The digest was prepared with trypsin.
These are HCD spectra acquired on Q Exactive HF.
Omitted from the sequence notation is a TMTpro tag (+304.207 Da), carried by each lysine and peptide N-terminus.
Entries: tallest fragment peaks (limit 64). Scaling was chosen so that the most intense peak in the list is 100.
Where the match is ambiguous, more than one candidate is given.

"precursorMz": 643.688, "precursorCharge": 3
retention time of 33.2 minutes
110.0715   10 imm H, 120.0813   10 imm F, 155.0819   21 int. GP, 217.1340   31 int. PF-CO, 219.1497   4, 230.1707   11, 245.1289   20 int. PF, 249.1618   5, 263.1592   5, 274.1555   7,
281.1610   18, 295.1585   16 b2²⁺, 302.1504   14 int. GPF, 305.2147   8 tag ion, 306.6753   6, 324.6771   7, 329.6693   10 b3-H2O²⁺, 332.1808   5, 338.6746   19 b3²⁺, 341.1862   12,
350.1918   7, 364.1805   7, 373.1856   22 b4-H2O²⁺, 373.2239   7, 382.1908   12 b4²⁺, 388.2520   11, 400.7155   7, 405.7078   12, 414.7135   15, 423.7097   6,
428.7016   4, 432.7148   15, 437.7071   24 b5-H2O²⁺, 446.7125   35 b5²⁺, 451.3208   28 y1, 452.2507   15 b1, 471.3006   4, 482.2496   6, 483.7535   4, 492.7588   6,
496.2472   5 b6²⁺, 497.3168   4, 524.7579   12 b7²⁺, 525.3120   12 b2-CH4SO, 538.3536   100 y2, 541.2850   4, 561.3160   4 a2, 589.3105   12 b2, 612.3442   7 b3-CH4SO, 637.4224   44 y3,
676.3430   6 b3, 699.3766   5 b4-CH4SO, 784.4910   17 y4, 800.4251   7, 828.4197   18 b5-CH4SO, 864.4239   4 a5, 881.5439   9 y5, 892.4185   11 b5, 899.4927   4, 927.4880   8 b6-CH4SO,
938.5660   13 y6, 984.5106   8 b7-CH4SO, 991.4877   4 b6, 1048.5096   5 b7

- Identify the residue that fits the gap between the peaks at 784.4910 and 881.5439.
  It works out to 97.0529, which fits proline (P) (residue mass 97.0528).

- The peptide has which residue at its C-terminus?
  That is lysine (K).

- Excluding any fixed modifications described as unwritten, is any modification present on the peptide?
  Yes. Modification list: oxidation on M1.

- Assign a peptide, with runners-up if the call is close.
  M[Oxidation]HSSEVGPFVSK
How sure: 0.99